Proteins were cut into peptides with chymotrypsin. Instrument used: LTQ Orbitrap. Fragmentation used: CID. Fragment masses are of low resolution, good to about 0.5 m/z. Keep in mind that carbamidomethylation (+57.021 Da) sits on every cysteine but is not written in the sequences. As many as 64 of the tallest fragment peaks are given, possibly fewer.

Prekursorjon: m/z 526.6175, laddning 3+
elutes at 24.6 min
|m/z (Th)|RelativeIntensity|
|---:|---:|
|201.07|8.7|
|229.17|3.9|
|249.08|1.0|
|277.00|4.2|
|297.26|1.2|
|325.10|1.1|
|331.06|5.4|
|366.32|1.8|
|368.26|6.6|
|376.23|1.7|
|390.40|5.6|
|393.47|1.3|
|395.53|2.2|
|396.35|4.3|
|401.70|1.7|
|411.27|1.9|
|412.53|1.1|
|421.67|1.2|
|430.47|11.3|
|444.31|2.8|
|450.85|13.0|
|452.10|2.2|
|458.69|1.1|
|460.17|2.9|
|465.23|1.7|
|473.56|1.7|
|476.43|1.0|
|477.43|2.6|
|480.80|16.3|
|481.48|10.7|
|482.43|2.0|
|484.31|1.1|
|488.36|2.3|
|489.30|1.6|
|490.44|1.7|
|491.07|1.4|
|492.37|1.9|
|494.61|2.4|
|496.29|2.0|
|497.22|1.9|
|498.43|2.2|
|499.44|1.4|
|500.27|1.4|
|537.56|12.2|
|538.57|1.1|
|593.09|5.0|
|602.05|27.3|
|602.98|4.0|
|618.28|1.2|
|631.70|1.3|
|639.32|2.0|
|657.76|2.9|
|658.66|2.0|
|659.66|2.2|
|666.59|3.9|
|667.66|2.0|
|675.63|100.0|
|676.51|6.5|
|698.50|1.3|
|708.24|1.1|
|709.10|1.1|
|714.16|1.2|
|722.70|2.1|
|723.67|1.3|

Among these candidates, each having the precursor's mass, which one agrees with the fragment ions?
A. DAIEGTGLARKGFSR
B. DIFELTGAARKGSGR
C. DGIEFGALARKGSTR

Choice B (DIFELTGAARKGSGR).

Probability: 0.99
Interpreted peaks:
m/z 201.07: a2
m/z 229.17: b2
m/z 430.47: y9++
m/z 450.85: y13+++ or b9-H2O++
m/z 480.80: y10++
m/z 537.56: y11++
m/z 602.05: y12++ or b11++
m/z 675.63: y13++